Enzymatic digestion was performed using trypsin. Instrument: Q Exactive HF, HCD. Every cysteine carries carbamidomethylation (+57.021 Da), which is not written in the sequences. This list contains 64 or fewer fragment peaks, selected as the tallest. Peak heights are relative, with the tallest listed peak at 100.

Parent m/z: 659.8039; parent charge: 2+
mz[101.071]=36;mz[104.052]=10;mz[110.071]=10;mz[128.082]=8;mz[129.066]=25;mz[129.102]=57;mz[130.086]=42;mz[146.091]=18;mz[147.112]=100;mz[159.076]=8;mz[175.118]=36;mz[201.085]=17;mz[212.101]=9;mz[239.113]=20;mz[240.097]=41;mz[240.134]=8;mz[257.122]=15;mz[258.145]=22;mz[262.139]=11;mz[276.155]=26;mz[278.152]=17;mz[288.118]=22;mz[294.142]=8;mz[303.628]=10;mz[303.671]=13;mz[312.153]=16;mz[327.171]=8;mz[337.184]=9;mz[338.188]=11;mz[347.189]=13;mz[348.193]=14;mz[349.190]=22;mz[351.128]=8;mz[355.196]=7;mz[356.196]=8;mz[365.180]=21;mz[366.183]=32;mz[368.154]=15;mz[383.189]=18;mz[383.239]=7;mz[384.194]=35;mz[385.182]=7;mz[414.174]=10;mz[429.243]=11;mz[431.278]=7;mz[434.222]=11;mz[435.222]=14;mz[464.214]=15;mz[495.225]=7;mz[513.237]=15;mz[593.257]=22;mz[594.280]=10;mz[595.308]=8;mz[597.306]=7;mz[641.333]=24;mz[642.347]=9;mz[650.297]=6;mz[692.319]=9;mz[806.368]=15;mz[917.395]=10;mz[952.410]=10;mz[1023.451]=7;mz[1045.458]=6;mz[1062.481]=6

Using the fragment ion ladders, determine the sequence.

The 2+ precursor at m/z 659.8039 corresponds to a neutral mass of 1317.593 Da.

y ladder, read from the C-terminal end, beginning with water plus a proton (19.018):
y1 147.112: +128.094 = K
y2 278.152: +131.040 = M
y3 349.190: +71.038 = A
y4 464.214: +115.024 = D
y5 593.257: +129.043 = E
y6 692.319: +99.062 = V
y7 806.368: +114.049 = N
y9 1062.481: +256.113 = a gap consistent with Q + Q
MH+ - last y ion: 256.12 = a gap consistent with Q + Q

b-ion ladder, read starting at the N-terminus, from a single proton (1.007):
b2 257.122: +256.115 = a gap consistent with Q + Q
b3 385.182: +128.060 = Q
b4 513.237: +128.055 = Q

Partial sequence: [gap 256.115]QQNVEDAMK.

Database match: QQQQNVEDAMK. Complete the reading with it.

256.115 Da is QQ, whose residues add up to 256.117.
Total: 1317.598 Da calculated, 1317.593 Da from the precursor.

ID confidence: confident
Ion assignments: y1 +K = 147.112 | y2 +M = 278.152 | y3 +A = 349.190 | y4 +D = 464.214 | y5 +E = 593.257 | y6 +V = 692.319 | y7 +N = 806.368 | y9 +QQ = 1062.481 | b2 +QQ = 257.122 | b3 +Q = 385.182 | b4 +Q = 513.237 | y1-H2O = 129.102 | y1-NH3 = 130.086 | y8-NH3 = 917.395 | y9-NH3 = 1045.458 | b2-H2O = 239.113 | b2-NH3 = 240.097 | b3-NH3 = 368.154 | b4-H2O = 495.225 | b8-H2O = 952.410 | b9-H2O = 1023.451 | a1 = 101.071 | imm M = 104.052